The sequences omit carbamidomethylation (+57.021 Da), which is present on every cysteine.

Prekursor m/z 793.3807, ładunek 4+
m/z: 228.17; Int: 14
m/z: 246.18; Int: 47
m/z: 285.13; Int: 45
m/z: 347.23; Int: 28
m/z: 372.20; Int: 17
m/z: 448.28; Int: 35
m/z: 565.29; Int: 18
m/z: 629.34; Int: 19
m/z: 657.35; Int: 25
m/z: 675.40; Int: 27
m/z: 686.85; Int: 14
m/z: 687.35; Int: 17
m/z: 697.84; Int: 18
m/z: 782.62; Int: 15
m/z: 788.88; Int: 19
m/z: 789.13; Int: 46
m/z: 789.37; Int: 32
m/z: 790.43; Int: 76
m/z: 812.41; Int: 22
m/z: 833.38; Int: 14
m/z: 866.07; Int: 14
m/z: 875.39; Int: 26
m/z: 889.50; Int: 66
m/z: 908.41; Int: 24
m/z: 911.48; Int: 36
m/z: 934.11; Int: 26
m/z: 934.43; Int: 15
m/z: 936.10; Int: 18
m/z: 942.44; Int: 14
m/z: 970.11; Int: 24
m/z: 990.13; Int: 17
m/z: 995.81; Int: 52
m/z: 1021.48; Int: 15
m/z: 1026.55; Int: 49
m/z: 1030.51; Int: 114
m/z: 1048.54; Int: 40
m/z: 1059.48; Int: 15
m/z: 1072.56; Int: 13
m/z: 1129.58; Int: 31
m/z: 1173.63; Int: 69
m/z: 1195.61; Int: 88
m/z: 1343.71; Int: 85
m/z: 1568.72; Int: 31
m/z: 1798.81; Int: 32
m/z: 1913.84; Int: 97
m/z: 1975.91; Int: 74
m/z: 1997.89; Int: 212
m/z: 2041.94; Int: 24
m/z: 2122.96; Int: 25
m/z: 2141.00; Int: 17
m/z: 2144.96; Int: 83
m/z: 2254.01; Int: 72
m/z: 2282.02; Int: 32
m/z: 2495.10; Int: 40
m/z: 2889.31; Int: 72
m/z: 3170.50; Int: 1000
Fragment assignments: y2+ +VK at 246.18, y3+ +T at 347.23, y4+ +T at 448.28, y6+ +QV at 675.40, y7+ +D at 790.43, y8+ +V at 889.50, y9+ +H at 1026.55, y10+ +F at 1173.63, y13+ +EE[+21.9819]D at 1568.72, y15+ +TE at 1798.81, y16+ +D at 1913.84, y17+ +K at 2041.94, y17++ at 1021.48, y18+ +V at 2141.00, y24+++ at 995.81, b3+ +GKW at 372.20, b5+ +ER at 657.35, b8+ +PFE at 1030.51, b9+ +V at 1129.58, b9++ at 565.29, b10++ +K at 629.34, b11++ +D at 686.85, b16+ at 1997.89, b17+ +F at 2144.96, b18+ +H at 2282.02, b21+++ +VDQ at 875.39, b22+++ +V at 908.41, y2-H2O+ at 228.17, a18+ at 2254.01, prec-H2O++++ at 788.88, prec-NH3++++ at 789.13, prec+ at 3170.50, internal FH at 285.13, prec-NH3++++ isotope at 789.37
Peptide call: GKWERPFEVKDTEEEDFHVDQVTTVK plus a sodium ion in place of a proton (+21.982 Da), site not determined
Chance of being right: 90%
Other candidates: none found
Source protein: Alpha-1-antitrypsin (SERPINA1, P01009); Location: 216-241; Taxon: Homo sapiens; Measured neutral mass: 3169.494 Da

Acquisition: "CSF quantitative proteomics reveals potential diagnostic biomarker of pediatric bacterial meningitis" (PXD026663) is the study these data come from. The biological source of the sample is Homo sapiens. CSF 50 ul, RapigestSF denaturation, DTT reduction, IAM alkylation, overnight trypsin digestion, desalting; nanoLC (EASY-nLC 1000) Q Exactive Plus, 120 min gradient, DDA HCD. Recorded for this sample: material: cerebrospinal fluid. The sample was digested using trypsin. Charge deconvolution was applied to those fragments whose charge was readable.